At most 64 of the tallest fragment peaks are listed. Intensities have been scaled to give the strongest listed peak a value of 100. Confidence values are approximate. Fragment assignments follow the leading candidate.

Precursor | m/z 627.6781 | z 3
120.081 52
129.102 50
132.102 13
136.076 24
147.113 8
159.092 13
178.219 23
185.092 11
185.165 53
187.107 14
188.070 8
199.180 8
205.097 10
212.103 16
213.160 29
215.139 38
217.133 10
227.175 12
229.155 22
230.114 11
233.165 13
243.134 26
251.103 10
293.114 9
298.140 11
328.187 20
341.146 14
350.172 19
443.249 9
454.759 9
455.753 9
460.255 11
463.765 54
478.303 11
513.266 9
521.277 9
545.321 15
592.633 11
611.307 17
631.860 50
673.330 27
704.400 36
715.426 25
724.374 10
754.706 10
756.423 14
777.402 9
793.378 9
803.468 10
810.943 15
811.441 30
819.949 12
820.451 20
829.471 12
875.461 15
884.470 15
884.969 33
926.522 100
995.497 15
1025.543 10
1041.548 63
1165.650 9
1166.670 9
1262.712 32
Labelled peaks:
- 147.11: y1 +K
- 478.30: y4 +AFL
- 704.40: y6 +PE
- 803.47: y7 +V
- 1262.71: y11
- 631.86: y11++
- 819.95: y14++ +QTF
- 884.47: y15++ +E
- 243.13: b2 +IE
- 129.10: y1-H2O
- 810.94: y14-H2O++
- 811.44: y14-NH3++
- 875.46: y15-H2O++
- 215.14: a2
- 298.14: int PEA
- 460.26: int PFSK
- 120.08: imm. F
- 820.45: y14++ iso1
Best candidate: IEQTFPFSKVPEAFLK (very strong, 99%)
Modifications: none; Chemical formula: C91H137N19O24; Monoisotopic mass: 1880.0084 Da; Error: +2.2 ppm; Explained intensity: 34%; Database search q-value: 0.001; Protein match: NAD(P)H oxidoreductase RTN4IP1, mitochondrial (RTN4IP1, Q8WWV3); Residues: 366-381; Taxon: Homo sapiens; Neutral mass: 1880.012 Da; Residues the ladder does not order: Q3-F5, P6-K9, P11-E12, A13-L15
Further peaks fit a co-eluting peptide: IVDPNGLARLW (2+), giving y1 205.10, b2 213.16, b3 328.19, y4 545.32, y6 715.43, y7 829.47, y8 926.52, y9 1041.55

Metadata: Sample from Homo sapiens. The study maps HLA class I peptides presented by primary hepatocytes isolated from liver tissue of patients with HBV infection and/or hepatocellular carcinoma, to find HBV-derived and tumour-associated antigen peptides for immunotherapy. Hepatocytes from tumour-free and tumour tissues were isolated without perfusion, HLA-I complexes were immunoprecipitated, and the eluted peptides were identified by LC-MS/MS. The sample: extract: HLA-I bound peptides (immunoprecipitation). Undigested sample; no protease applied. Acquisition: HCD on Orbitrap Fusion Lumos.